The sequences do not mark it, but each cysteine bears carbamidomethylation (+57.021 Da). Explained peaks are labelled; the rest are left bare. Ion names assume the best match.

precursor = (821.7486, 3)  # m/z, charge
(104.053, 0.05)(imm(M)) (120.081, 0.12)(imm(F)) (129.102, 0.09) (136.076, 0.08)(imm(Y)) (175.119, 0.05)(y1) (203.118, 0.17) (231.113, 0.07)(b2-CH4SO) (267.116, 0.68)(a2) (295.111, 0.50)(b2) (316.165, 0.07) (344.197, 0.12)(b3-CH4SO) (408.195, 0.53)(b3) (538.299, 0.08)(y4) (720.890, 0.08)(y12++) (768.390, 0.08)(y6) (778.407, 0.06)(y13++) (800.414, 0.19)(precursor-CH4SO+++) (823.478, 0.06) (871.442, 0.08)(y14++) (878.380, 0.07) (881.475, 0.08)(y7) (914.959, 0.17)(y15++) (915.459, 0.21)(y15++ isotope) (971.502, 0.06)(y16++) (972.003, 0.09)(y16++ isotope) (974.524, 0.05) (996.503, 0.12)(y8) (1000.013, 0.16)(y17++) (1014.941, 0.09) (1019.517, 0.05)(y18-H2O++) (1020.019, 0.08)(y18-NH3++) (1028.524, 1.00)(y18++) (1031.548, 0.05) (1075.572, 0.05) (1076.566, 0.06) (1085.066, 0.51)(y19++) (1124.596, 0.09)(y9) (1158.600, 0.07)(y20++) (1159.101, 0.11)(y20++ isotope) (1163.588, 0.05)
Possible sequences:
- M[Oxidation]FIGGLSWDTSKKDLTEYLSR | 99%
Modifications: oxidation on M1
Molecular formula: C110H171N27O35S
Mass error: +3.6 ppm
Source protein: Heterogeneous nuclear ribonucleoprotein D-like (HNRNPDL, O14979)
Location: 150-170
Observed mass: 2462.224 Da

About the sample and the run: Sample: Homo sapiens. Experimental condition: extract: whole proteome; method: triplex SILAC (light/medium/heavy), basic reversed-phase fractionation, Q Exactive; silac mix: light DMSO, medium lenalidomide 1 uM, heavy lenalidomide 10 uM; fraction: 06. The protein sample was treated with trypsin for digestion. These are HCD spectra.